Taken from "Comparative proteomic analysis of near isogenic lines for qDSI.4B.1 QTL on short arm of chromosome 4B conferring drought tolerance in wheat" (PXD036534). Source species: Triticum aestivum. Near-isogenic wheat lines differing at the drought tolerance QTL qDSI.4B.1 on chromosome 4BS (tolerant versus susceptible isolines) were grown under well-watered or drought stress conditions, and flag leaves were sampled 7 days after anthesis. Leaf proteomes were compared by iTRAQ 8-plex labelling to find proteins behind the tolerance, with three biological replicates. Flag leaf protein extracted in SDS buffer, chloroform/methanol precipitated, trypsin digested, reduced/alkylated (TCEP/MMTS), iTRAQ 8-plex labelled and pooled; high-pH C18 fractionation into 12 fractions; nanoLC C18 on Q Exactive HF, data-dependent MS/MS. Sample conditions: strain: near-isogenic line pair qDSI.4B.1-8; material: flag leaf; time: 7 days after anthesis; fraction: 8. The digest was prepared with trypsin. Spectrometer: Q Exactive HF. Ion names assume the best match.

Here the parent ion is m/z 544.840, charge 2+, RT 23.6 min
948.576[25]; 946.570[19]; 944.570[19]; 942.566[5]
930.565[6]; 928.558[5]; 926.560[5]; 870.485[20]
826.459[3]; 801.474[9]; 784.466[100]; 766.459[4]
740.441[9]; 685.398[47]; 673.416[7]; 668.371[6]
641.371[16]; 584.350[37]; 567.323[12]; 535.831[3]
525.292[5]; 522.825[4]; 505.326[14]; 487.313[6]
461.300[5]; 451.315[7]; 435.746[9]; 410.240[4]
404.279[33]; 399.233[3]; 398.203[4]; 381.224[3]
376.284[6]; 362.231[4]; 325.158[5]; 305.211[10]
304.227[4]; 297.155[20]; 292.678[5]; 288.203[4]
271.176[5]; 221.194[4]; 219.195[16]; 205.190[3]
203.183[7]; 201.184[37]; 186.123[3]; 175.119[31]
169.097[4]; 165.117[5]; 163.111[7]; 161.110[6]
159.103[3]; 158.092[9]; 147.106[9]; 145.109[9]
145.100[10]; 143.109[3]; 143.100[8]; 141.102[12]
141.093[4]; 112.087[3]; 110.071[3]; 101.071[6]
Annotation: 175.119 (y1 +R), 288.203 (y2 +I), 584.350 (y5 +PAQ), 292.678 (y5^2+), 685.398 (y6 +T), 404.279 (b1 +[+304.2054]-V), 505.326 (b2 +T), 673.416 (b4 +PA), 801.474 (b5 +Q), 158.092 (y1-NH3), 271.176 (y2-NH3), 399.233 (y3-NH3), 567.323 (y5-NH3), 668.371 (y6-NH3), 487.313 (b2-H2O), 376.284 (a1), 535.831 (precursor-H2O^2+), 297.155 (int. PAQ), 398.203 (int. TPAQ), 410.240 (int. PAQI), 101.071 (Q immonium), 112.087 (R-NH3 immonium), 305.211 (cleaved tag)
Peptide: [+304.2054]-VTPAQIR
How sure: low, 50%
Competing matches: [+304.2054]-VTPAQLR (low, 50%)
Mass alone cannot separate the I and L versions.